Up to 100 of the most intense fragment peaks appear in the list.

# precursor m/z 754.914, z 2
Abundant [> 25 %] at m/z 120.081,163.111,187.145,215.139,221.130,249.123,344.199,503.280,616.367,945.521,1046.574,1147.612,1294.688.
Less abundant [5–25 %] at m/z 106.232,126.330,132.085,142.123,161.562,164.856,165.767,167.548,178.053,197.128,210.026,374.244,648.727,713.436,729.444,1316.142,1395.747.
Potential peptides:
#1 ITFTTDTILENLK	0.99
Intensity explained: 73%
Precursor neutral mass: 1507.813 Da
Order not fixed by the main ion series: D6-T7, N11-K13
Peak identities:
374.244  y3
503.280  y4
616.367  y5
729.444  y6
945.521  y8
1046.574  y9
1147.612  y10
1294.688  y11
1395.747  y12
215.139  b2
197.128  b2-H2O
344.199  b3-H2O
187.145  a2
221.130  internal TF-CO
249.123  internal TF
120.081  F immonium

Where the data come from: Protein digestion was performed with trypsin. Run on Q Exactive, fragmented with HCD.